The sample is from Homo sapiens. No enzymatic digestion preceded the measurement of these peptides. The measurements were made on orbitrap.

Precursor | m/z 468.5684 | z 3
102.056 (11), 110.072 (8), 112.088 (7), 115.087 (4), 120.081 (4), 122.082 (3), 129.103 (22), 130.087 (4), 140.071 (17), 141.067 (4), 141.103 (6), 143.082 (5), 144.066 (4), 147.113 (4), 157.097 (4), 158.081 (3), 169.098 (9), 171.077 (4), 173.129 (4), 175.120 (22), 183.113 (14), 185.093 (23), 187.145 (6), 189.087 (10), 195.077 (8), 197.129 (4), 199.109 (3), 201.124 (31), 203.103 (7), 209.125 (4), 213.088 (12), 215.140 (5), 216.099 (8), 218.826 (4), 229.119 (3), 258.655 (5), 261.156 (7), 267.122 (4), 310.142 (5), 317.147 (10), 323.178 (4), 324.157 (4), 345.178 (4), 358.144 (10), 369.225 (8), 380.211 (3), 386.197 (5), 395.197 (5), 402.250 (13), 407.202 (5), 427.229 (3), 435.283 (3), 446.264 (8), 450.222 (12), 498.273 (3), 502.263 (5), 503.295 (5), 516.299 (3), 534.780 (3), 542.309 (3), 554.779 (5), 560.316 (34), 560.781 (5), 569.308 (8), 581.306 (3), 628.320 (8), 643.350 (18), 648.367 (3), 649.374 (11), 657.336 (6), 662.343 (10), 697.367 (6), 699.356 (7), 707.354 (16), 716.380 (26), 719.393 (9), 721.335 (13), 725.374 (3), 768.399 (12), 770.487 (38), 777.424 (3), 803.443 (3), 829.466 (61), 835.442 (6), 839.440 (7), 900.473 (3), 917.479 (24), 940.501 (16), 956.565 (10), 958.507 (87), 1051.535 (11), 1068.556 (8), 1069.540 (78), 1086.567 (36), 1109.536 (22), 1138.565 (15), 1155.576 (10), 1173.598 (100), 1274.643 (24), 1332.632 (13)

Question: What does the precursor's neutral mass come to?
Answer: Computed: 1402.683 Da. Method: (m/z − 1.00728) × 3.

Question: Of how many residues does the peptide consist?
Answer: 12 residues long.

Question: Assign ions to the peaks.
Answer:
1173.60: y10+
958.51: y8+
1069.54: y9-NH3+
829.47: y7+
1086.57: y9+
716.38: y6+
1274.64: y11+
175.12: y1+
940.50: y8-H2O+
213.09: b2-H2O+
102.06: a1+
1155.58: y10-H2O+
189.09: TS internal
317.15: TSQ internal
216.10: SQ internal
628.32: y5-NH3+
1068.56: y9-H2O+
699.36: y6-NH3+
112.09: imm. R-NH3
203.10: a2+
258.66: y4++
171.08: TS-H2O internal
323.18: y5++
534.78: y9-H2O++
516.30: y4+

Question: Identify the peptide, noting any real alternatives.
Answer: ETSQELAEGQRR, confident, 99%

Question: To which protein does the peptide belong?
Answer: PDZ and LIM domain protein 5 (PDLIM5, Q96HC4), residues 215 to 226.

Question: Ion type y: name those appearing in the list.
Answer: y1, y4, y5, y6, y7, y8, y9, y10 and y11.

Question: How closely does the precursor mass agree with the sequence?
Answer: Against the calculated m/z of 468.5673, the error is +2.3 ppm.

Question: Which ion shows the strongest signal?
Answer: The peak at m/z 1173.598 belongs to y10+, i.e. the last 10 residues (SQELAEGQRR), charge 1+.